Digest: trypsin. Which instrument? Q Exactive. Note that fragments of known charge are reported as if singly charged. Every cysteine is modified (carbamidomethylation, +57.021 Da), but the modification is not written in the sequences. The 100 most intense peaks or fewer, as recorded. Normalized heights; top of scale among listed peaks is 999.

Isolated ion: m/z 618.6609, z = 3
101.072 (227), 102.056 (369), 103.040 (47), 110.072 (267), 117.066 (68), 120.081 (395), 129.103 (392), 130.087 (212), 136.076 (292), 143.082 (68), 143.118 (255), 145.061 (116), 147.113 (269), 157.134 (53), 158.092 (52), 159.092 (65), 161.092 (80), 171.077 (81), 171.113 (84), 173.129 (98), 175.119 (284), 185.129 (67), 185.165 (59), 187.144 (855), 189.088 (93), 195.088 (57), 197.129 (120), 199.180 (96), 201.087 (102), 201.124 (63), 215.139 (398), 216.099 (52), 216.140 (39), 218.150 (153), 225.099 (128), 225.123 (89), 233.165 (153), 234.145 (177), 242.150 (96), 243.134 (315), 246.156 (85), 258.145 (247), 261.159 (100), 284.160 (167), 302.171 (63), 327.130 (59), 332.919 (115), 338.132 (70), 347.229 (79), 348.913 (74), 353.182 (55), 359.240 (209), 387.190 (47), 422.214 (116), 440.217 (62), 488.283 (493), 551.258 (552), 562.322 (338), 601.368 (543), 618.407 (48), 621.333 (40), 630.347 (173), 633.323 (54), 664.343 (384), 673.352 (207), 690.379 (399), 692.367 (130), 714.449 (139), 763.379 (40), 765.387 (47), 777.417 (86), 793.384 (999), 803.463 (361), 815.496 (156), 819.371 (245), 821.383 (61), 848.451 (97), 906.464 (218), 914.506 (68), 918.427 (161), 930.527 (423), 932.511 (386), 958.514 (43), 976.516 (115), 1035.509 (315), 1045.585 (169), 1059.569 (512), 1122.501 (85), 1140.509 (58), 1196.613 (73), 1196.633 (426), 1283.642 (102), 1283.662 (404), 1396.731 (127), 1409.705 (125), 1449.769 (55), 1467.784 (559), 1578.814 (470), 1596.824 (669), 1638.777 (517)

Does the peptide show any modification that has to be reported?
Negative.

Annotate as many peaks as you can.
175.119 -> y1 | 246.156 -> y2 | 359.240 -> y3 | 488.283 -> y4 | 601.368 -> y5 | 714.449 -> y6 | 815.496 -> y7 | 930.527 -> y8 | 1059.569 -> y9 | 1196.633 -> y10 | 1283.662 -> y11 | 1396.731 -> y12 | 1467.784 -> y13 | 1596.824 -> y14 | 145.061 -> b2 | 258.145 -> b3 | 387.190 -> b4 | 1140.509 -> b11 | 158.092 -> y1-NH3 | 633.323 -> y11-H2O^2 | 1449.769 -> y13-H2O | 1578.814 -> y14-H2O | 440.217 -> b5-H2O | 1122.501 -> b11-H2O | 117.066 -> a2 | 102.056 -> E immonium | 110.072 -> H immonium

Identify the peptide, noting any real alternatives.
SGIEALSHEDTLIELAR (secure, 99%)

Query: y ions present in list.
y1, y2, y3, y4, y5, y6, y7, y8, y9, y10, y11, y12, y13 and y14.

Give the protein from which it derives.
Retrotransposon hot spot (RHS) protein, putative (3B10.5, Q584N8), residues 623 to 639.

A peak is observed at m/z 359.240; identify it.
The ion y3 accounts for m/z 359.240: the last 3 residues (LAR), charge 1+.

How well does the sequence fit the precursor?
From the calculated m/z, 618.6583, an error of +4.2 ppm follows.